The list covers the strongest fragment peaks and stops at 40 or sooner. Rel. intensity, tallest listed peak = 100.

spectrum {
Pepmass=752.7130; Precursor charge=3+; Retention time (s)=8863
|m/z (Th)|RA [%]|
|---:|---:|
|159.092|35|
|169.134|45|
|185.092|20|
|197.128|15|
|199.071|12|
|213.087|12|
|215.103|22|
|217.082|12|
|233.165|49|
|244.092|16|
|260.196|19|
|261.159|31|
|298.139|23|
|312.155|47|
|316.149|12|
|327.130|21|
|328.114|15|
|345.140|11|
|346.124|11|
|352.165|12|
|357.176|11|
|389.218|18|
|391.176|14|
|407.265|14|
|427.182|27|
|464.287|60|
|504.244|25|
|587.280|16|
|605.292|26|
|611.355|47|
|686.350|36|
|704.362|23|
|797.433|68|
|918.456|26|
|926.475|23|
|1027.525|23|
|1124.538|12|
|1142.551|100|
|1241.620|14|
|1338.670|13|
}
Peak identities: 260.20 y2 +LK; 407.27 y3 +F; 464.29 y4 +G; 611.36 y5 +F; 797.43 y6 +W; 926.48 y7 +E; 1027.53 y8 +T; 1142.55 y9 +D; 1241.62 y10 +V; 1338.67 y11 +P; 261.16 b2 +FL; 389.22 b3 +Q; 504.24 b4 +D; 605.29 b5 +T; 704.36 b6 +V; 918.46 b8 +VD; 1124.54 y9-H2O; 587.28 b5-H2O; 686.35 b6-H2O; 233.17 a2; 169.13 internal PV-CO; 185.09 internal DP-CO; 197.13 internal PV; 199.07 internal DT-H2O; 213.09 internal DP; 215.10 internal VD; 217.08 internal DT; 244.09 internal QD; 298.14 internal DTV-H2O; 312.16 internal VDP; 316.15 internal DTV; 327.13 internal QDT-H2O; 328.11 internal DTE-H2O; 345.14 internal QDT; 346.12 internal DTE; 352.17 internal FGF; 357.18 internal LQD; 391.18 internal WFG; 427.18 internal DPVD; 159.09 immonium W
Candidate: FLQDTVVDPVDTEWFGFLK
Est. probability: 99%
Theoretical neutral mass: 2255.1150 Da | Precursor error: +0.9 ppm | Share of listed intensity explained: 100% | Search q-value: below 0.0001 | From protein: Palmitoyl-protein thioesterase 1 (ppt1, A0A8P4GG57) | Residues: 241-259 | Protein's organism: Dicentrarchus labrax | Observed mass: 2255.117 Da | Order not shown by the fragments: F1-L2, V7-D8, L18-K19

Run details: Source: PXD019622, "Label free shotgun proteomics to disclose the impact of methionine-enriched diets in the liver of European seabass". The biological material was derived from Dicentrarchus labrax. The sample: material: liver; time: 85 days of feeding. Proteins were cut into peptides with trypsin. Instrument: Q Exactive.